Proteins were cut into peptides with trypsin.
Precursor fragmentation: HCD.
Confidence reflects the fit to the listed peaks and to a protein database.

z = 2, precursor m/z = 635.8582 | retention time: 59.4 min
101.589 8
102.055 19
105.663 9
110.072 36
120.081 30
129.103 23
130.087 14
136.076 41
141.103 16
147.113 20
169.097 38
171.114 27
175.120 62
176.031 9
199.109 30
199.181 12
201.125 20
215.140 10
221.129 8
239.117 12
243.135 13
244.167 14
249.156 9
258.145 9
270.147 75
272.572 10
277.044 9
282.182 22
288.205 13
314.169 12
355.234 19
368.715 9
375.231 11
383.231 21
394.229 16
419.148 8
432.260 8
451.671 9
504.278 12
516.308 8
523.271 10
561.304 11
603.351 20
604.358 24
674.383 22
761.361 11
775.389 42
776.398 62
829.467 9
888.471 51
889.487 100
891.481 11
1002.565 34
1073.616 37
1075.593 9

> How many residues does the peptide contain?
Residues: 12.

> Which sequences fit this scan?
1. TPAILGDVLTDR (confidence 0.99)

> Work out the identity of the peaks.
a2 171.114, y1 175.120, b2 199.109, b3 270.147, internal-PAI 282.182, a4 355.234, b4 383.231, y4 504.278, y5 603.351, y7 775.389, y8 888.471